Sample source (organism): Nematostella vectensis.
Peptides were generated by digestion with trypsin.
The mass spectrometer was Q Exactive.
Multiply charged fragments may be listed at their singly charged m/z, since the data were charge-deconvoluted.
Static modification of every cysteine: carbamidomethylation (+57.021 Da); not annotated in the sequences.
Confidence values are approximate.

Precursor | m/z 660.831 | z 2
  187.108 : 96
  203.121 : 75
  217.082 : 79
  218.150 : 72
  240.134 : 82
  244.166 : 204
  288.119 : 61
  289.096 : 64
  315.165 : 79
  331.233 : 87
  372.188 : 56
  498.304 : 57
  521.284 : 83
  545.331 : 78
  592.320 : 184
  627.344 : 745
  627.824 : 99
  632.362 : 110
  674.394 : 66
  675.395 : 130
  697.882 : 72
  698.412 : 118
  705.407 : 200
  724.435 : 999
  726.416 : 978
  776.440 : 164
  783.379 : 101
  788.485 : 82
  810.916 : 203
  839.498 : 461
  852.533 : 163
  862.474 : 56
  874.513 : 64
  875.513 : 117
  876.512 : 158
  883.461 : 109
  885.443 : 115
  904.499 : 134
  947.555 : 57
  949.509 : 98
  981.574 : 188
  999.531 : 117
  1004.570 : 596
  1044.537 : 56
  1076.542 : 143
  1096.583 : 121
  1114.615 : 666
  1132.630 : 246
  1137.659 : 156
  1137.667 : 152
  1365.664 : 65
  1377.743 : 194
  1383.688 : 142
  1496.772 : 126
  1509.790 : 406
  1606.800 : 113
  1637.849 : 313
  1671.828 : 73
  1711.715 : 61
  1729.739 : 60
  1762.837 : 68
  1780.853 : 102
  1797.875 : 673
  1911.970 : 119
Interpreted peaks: 521.284 y(4), 592.320 y(5) +A, 705.407 y(6) +L, 776.440 y(7) +A, 904.499 y(8) +Q, 217.082 b(2) +SE, 288.119 b(3) +A
Rank 1: SEAEQALAAFQR - 90%
PTMs: none; Formula: C56H89N17O20; Calculated mass: 1319.6470 Da; Backbone bonds with an ion: 7 of 11; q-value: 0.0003; Protein's organism: Nematostella vectensis; Order not fixed by the main ion series: S1-E2, A9-R12